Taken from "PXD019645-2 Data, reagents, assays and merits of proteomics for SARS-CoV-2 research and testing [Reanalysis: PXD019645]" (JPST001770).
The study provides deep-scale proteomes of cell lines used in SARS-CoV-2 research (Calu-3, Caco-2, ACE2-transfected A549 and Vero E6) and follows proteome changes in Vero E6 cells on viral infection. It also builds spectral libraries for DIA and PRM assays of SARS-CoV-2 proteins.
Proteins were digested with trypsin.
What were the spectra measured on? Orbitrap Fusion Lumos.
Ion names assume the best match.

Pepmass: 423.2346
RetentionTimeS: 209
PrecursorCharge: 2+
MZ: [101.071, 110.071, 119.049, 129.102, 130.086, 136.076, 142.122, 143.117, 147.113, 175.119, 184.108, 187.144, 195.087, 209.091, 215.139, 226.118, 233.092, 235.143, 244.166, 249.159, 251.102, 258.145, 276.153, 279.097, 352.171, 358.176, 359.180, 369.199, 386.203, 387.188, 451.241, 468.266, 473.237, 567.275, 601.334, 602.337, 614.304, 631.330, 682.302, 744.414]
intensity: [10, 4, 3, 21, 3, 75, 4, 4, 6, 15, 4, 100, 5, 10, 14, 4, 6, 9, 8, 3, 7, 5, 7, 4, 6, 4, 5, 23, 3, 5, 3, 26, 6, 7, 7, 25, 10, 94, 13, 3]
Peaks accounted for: 110.071: Imm-H, 136.076: Imm-Y, 175.119: y1, 187.144: a2, 195.087: internal-GH, 215.139: b2, 352.171: y3-17, 369.199: y3, 451.241: y4-17, 468.266: y4, 614.304: y5-17, 631.330: y5, 744.414: y6
Interpretation: TIYVGHR
Match confidence: almost certain, 99%
Other contenders: -
Modifications: none | Formula: C38H60N12O10 | Error: -1.1 ppm | Matched intensity: 66% | Precursor neutral mass: 844.455 Da